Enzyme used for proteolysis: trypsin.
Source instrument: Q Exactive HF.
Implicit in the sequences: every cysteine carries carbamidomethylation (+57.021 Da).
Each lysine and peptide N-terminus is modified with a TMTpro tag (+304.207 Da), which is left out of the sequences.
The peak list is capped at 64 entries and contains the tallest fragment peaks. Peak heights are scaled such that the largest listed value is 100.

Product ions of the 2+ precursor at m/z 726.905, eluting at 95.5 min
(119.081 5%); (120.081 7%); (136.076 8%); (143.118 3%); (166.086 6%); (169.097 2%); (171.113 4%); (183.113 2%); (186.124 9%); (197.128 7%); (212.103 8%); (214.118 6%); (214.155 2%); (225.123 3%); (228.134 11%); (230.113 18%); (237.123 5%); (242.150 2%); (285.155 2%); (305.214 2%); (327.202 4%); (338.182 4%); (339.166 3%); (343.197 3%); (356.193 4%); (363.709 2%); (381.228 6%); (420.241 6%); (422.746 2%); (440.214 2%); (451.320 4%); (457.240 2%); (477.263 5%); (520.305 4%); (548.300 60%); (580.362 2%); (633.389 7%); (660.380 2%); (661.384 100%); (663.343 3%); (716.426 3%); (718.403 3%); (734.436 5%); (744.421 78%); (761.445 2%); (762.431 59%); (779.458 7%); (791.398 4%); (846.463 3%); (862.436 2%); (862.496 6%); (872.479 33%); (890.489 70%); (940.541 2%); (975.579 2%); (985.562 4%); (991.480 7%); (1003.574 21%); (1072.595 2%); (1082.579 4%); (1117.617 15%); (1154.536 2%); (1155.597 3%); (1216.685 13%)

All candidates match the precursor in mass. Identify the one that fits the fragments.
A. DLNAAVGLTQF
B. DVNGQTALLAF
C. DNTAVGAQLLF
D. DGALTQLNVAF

Option D, DGALTQLNVAF.

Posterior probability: 99%
Matched peaks:
m/z 166.086: y1
m/z 237.123: y2
m/z 420.241: b1
m/z 477.263: b2
m/z 548.300: b3
m/z 661.384: b4
m/z 762.431: b5
m/z 890.489: b6
m/z 1003.574: b7
m/z 1117.617: b8
m/z 1216.685: b9
m/z 744.421: b5-H2O
m/z 872.479: b6-H2O
m/z 985.562: b7-H2O
m/z 520.305: a3
m/z 633.389: a4
m/z 734.436: a5
m/z 862.496: a6
m/z 975.579: a7
m/z 143.118: int(VA-CO)
m/z 171.113: int(VA)
m/z 186.124: int(NV-CO)
m/z 212.103: int(TQ-H2O)
m/z 214.118: int(NV)
m/z 214.155: int(QL-CO)
m/z 228.134: int(LN)
m/z 230.113: int(TQ)
m/z 242.150: int(QL)
m/z 285.155: int(NVA)
m/z 327.202: int(LNV)
m/z 343.197: int(LTQ)
m/z 356.193: int(QLN)
m/z 457.240: int(TQLN)
m/z 120.081: immonium F
m/z 305.214: whole tag